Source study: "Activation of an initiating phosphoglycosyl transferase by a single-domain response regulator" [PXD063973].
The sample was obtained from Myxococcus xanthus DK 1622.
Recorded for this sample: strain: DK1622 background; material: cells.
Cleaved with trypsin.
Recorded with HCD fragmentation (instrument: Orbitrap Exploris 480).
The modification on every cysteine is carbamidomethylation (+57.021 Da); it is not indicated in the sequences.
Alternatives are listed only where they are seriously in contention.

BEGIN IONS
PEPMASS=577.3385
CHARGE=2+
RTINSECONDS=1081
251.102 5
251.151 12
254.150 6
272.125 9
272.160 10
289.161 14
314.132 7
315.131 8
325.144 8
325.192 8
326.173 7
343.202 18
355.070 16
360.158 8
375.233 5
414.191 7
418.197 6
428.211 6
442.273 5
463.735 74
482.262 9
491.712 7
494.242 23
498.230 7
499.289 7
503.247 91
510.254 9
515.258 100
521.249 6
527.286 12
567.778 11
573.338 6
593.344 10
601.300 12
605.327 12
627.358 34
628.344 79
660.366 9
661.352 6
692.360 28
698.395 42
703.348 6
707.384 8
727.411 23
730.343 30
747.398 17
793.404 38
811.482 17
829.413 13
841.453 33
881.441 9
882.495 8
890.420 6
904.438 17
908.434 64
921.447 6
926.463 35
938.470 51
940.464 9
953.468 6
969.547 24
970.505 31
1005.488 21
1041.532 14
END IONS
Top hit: IASALAGQVPAR (0.90)
Theoretical neutral mass: 1152.6615 Da
Precursor error: +0.8 ppm
Share of listed intensity explained: 12%
Order taken from the database: I1-A2, G7-Q8, V9-R12
Identified fragments: y4 = 442.27; y6 = 627.36; y7 = 698.40; y10 = 969.55; b3 = 272.16; b4 = 343.20; b3-H2O = 254.15; b4-H2O = 325.19
Probable second peptide in the scan: LAENVLPENR, charge 2, m/z 577.81; its peaks: y2 = 289.16; b4 = 428.21; y4 = 515.26; b5 = 527.29; y5 = 628.34; y6 = 727.41; y7 = 841.45; y9 = 1041.53